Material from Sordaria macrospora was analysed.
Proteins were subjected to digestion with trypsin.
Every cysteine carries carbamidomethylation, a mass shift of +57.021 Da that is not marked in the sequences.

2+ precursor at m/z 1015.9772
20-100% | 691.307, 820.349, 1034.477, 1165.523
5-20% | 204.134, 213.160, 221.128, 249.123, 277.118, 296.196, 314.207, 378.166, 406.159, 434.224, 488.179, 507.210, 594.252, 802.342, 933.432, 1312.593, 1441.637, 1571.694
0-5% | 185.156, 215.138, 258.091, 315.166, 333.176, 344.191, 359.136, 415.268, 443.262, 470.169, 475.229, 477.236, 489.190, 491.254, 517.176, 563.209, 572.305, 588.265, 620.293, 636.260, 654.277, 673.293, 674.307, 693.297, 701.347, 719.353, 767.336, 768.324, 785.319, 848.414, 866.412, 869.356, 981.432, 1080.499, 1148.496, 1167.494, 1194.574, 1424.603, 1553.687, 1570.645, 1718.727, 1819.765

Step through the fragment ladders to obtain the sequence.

Given a precursor m/z of 1015.9772 and a charge of 2+, the neutral mass equals 2029.940 Da.

y series, reading in from the C-terminus, initial value water plus a proton (19.018):
y2 204.134: +185.116 = a gap (could be G + K, in either order)
y3 333.176: +129.042 = E
y4 434.224: +101.048 = T
y5 594.252: +160.028 = C(+57.02)
y6 691.307: +97.055 = P
y7 820.349: +129.042 = E
y8 933.432: +113.083 = L/I
y9 1034.477: +101.045 = T
y10 1165.523: +131.046 = M
y11 1312.593: +147.070 = F
y12 1441.637: +129.044 = E
From: last y ion; to: whole peptide (MH+); difference: 589.31 = a gap, left open

Reading from the N-terminal end, the b series starts at a proton (1.007):
b2 213.160: +212.153 = a gap (could be L/I + V, in either order)
b3 314.207: +101.047 = T
b? 719.353: +405.146 = a gap, left open

b 314.207 plus y 1441.637 differs from the neutral mass plus two protons by 276.11 = a gap (could be E + F, in either order)

That gives [212.153 Da]T[276.11 Da]EFMTLEPCTE[185.116 Da]; these steps do not settle the rest. Any L could be I.

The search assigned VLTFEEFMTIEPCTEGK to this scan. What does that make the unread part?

- VL: calculated 212.152, observed 212.153
- FE: calculated 276.111, observed 276.11
- GK: calculated 185.116, observed 185.116
Peptide mass: 2029.938 Da (calculated).

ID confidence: secure, 99%
Matched peaks: 204.134 (y2) | 333.176 (y3) | 434.224 (y4) | 594.252 (y5) | 691.307 (y6) | 820.349 (y7) | 933.432 (y8) | 1034.477 (y9) | 1165.523 (y10) | 1312.593 (y11) | 1441.637 (y12) | 213.160 (b2) | 314.207 (b3) | 719.353 (b6) | 315.166 (y3-18) | 673.293 (y6-18) | 802.342 (y7-18) | 1148.496 (y10-17) | 1424.603 (y12-17) | 296.196 (b3-18) | 443.262 (b4-18) | 572.305 (b5-18) | 701.347 (b6-18) | 848.414 (b7-18) | 1080.499 (b9-18) | 215.138 (LT internal) | 221.128 (TF-28 internal) | 249.123 (TF internal) | 258.091 (PC internal) | 277.118 (FE internal) | 359.136 (PCT internal) | 378.166 (TFE internal) | 406.159 (FEE internal) | 488.179 (EPCT internal) | 507.210 (TFEE internal)